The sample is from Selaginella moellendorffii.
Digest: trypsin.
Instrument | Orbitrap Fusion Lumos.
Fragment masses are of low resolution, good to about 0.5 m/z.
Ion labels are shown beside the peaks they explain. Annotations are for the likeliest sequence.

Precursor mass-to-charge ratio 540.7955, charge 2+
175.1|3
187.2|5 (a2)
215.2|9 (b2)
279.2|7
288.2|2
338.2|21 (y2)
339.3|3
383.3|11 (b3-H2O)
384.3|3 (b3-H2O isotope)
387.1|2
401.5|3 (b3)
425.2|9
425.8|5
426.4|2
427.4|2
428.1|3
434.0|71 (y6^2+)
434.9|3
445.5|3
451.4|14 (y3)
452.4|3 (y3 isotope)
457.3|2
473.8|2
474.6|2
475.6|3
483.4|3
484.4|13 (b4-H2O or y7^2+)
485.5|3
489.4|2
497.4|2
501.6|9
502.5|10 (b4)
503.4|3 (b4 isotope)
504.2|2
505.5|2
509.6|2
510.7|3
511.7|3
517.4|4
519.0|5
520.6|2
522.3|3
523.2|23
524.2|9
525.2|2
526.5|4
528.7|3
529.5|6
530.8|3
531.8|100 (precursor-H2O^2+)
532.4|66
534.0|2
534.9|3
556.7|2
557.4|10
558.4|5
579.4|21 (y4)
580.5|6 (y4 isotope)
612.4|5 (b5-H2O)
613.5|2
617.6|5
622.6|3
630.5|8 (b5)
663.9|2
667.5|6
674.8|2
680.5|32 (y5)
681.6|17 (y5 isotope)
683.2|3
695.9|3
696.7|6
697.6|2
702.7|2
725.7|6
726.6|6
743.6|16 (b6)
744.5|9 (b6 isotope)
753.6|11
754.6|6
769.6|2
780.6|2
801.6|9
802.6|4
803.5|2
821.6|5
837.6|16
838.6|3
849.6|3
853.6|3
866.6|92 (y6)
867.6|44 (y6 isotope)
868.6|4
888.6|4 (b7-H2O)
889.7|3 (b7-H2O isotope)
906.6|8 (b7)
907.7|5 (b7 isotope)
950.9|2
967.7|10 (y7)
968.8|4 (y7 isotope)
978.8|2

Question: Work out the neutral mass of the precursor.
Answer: By the relation M = (m/z − 1.00728) × 2, M is 1079.576 Da.

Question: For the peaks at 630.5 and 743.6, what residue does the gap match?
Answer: The match is leucine or isoleucine (L/I): gap 113.1, residue mass 113.1.

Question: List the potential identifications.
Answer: {"LTWTQLYR": "almost certain, 99%"}

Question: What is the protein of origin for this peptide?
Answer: TRASH domain-containing protein (SELMODRAFT_150540, D8QZE9), residues 51 to 58.

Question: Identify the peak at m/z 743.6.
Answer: You are looking at b6 at m/z 743.6, which corresponds to the first 6 residues (LTWTQL), charge 1+.

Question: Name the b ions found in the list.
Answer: b2, b3, b4, b5, b6 and b7.